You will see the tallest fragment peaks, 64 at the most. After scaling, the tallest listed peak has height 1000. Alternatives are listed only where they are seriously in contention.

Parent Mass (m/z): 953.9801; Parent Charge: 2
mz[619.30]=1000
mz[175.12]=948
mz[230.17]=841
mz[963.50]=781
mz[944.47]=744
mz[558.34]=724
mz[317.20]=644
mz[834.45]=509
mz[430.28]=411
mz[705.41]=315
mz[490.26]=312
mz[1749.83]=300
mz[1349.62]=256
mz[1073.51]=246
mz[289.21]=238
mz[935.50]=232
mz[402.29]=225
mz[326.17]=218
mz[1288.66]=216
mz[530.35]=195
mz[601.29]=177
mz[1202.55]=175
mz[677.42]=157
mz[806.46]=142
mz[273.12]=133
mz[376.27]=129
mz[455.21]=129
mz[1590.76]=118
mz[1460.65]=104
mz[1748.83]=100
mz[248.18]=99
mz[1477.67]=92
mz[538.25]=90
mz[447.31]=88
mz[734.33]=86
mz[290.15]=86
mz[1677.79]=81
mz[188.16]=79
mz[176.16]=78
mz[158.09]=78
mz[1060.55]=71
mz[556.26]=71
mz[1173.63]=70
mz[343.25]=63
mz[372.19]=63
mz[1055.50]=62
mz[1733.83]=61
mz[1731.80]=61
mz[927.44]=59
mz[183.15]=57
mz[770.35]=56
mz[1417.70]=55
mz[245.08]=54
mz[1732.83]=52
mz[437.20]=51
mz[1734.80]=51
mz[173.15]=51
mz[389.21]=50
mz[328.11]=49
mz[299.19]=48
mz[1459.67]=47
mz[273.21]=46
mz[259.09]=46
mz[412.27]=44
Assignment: (+229.16)-SLQFEEPLDETVDR
Match probability: 99%
Modified residues: a TMT 6/10/11-plex tag on the N-terminus | Formula: C80[13C]4H132N19[15N]O30 | Error: -3.5 ppm | Bond coverage: 13 of 13 | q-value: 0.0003 | Organism: Drosophila melanogaster | Residues the ladder does not order: none
Assignments:
175.12,y1
290.15,y2
389.21,y3
490.26,y4
619.30,y5
734.33,y6
944.47,y8
1073.51,y9
1202.55,y10
1349.62,y11
1477.67,y12
1590.76,y13
317.20,b1
430.28,b2
558.34,b3
705.41,b4
834.45,b5
963.50,b6
1060.55,b7
1173.63,b8
1288.66,b9
1417.70,b10
1732.83,b13
158.09,y1-NH3
273.12,y2-NH3
372.19,y3-NH3
601.29,y5-H2O
927.44,y8-NH3
1055.50,y9-H2O
1459.67,y12-H2O
1460.65,y12-NH3
412.27,b2-H2O
289.21,a1
402.29,a2
530.35,a3
677.42,a4
806.46,a5
935.50,a6
245.08,DE internal
259.09,EE internal
326.17,PLD internal
455.21,EPLD internal
556.26,PLDET internal
230.17,intact tag
1733.83,b13 M+1

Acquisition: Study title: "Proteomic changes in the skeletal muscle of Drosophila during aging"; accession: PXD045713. The sample is from Drosophila melanogaster. Recorded for this sample: run type: fraction series; strain: w1118; material: thorax (skeletal muscle), male; mixed conditions: age 1 week and 8 weeks; fraction: 3. Digestion: trypsin. Fragmentation by HCD; spectra measured on Orbitrap Fusion.